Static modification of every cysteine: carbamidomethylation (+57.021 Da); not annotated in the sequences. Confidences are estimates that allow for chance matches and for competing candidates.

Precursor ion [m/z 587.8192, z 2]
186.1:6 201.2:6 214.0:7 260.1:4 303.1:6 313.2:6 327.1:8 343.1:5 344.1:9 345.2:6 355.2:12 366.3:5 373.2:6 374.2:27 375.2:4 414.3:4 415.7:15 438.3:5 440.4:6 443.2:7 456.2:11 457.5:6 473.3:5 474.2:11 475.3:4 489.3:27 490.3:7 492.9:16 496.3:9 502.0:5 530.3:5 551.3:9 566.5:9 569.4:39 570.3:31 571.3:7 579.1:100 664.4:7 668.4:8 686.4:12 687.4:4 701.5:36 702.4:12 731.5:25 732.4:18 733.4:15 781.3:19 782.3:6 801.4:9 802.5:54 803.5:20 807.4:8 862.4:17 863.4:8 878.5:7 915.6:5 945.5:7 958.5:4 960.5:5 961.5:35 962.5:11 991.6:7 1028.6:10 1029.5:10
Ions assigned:
b_3: 260.1
y_3: 303.1
b_4-H2O: 355.2
b_4: 373.2
y_4: 374.2
y_4 iso1: 375.2
b_5-H2O: 456.2
b_5: 474.2
b_5 iso1: 475.3
y_5: 489.3
y_5 iso1: 490.3
y_10-H2O++: 492.9
y_10++: 502.0
b_6-H2O: 569.4
p-H2O++: 579.1
b_7-H2O: 668.4
b_7: 686.4
b_7 iso1: 687.4
y_7: 701.5
y_7 iso1: 702.4
b_8: 801.4
y_8: 802.5
y_8 iso1: 803.5
y_9: 915.6
b_11: 1028.6
Top candidate: GDSLTLVDAGVK
Confidence in the match: 0.99
Elemental formula: C50H87N13O19 | Calculated mass: 1173.6241 Da | Mass error: -0.2 ppm | Backbone bonds with an ion: 8 of 11 | Taxon: Thermaerobacillus caldiproteolyticus | Measured neutral mass: 1173.624 Da | Residues the ladder does not order: G1-D2, L6-V7, G10-V11

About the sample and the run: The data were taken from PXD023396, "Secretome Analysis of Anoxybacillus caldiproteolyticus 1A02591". Sampled organism(s): Thermaerobacillus caldiproteolyticus. Experimental condition: strain: 1A02591; material: culture supernatant (secretome); medium: casein medium (0.3% casein, 0.2% yeast extract, artificial seawater, pH 7.5); time: 12 h growth at 55°C; extract: TCA/acetone precipitated proteins, trypsin digest; genome: JAEILW000000000. Enzyme used for proteolysis: trypsin. The mass spectrometer used was LTQ Orbitrap Elite, with CID as the fragmentation method. Fragments were measured at unit resolution, so match them within 0.5 m/z.